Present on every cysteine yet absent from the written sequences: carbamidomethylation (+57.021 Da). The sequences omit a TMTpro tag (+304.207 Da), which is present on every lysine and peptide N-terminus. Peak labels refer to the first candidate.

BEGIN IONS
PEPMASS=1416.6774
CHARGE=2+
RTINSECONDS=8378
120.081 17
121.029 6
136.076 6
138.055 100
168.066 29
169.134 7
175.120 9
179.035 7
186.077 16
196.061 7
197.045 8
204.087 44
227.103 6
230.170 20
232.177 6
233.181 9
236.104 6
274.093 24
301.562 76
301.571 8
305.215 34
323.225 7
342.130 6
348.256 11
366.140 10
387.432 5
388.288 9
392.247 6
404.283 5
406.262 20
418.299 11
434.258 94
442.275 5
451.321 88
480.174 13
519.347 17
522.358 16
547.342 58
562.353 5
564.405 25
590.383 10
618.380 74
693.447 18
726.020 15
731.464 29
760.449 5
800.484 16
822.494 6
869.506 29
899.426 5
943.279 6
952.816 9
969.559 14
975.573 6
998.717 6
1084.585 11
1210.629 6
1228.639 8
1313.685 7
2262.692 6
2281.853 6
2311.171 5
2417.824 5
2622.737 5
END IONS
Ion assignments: y1 +K at 451.321, y2 +L at 564.405, y3 +E at 693.447, y4 +E at 822.494, y5 +F at 969.559, y6 +D at 1084.585, y8 +TQ at 1313.685, b1 +E at 434.258, b2 +L at 547.342, b3 +A at 618.380, b4 +L at 731.464, b5-H3PO4 at 800.484, a1 at 406.262, a2 at 519.347, a3 at 590.383, internal PE at 227.103, internal PED at 342.130, imm. F at 120.081, tag ion at 305.215
Peptide: ELALS(+79.97)S(+79.97)PEDLTQDFEELK (confidence 75%); or ELALSS(+79.97)PEDLT(+79.97)QDFEELK (confidence 15%); or ELALS(+79.97)SPEDLT(+79.97)QDFEELK (confidence 10%)
Same sequence; the site is what is uncertain.
Taxon: Mus musculus; Neutral mass: 2831.340 Da

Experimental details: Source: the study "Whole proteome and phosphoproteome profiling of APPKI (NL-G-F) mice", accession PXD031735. organism=Mus musculus. Sample conditions: material: brain. Enzyme used for proteolysis: trypsin. Fragmentation: HCD; instrument: Q Exactive HF.